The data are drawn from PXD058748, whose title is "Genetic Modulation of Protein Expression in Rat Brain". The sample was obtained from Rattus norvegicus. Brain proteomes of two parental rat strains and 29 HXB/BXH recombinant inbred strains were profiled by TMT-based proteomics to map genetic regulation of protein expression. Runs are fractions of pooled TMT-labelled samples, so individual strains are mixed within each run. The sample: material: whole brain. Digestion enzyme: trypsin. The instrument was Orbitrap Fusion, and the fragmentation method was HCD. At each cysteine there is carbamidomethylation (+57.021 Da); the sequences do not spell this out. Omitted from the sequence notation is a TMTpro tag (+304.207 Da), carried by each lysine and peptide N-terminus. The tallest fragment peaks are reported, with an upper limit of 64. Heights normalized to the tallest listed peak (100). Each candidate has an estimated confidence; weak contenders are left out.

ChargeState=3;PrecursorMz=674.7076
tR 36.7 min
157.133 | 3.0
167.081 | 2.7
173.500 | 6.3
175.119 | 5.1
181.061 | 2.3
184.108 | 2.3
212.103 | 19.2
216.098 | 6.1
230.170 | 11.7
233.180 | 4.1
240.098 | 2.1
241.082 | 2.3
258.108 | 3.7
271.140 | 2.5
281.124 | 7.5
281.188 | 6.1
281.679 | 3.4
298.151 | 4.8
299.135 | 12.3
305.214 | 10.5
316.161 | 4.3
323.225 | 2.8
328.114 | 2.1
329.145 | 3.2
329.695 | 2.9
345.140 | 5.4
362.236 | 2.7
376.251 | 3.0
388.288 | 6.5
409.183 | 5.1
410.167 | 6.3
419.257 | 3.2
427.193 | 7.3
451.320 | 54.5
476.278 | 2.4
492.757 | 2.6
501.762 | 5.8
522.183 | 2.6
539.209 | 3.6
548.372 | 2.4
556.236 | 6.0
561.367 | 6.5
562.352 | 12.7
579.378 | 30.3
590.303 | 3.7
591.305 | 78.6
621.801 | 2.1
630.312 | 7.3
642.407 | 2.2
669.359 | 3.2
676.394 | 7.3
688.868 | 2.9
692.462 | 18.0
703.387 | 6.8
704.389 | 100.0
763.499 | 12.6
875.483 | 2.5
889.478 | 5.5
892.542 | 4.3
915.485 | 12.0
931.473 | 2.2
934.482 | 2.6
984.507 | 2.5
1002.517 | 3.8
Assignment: GGGDLPNSQEALQK - 0.99
PTMs: only the fixed ones | Elemental formula: C74[13C]14H146N20[15N]4O29 | Mass error: -1.4 ppm | Share of listed intensity explained: 76% | Cleavages seen: 12 of 13 | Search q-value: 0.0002 | Observed mass: 2021.101 Da | Stretches of unproven order: P6-N7
Fragment ions: int PN-CO (184.11); int PN (212.10); int SQ (216.10); int QE-H2O (240.10); int QE (258.11); int PNS-H2O (281.12); y2-NH3^2 (281.68); int PNS (299.14); intact tag (305.21); int QEA (329.15); int SQE (345.14); b1 (362.24); b2 (419.26); int PNSQ (427.19); y1 (451.32); b3 (476.28); int PNSQE (556.24); y2-H2O (561.37); y2-NH3 (562.35); y2 (579.38); b4 (591.31); a5 (676.39); y3 (692.46); b5 (704.39); y4 (763.50); y5 (892.54); b7 (915.49); b8-H2O (984.51); b8 (1002.52)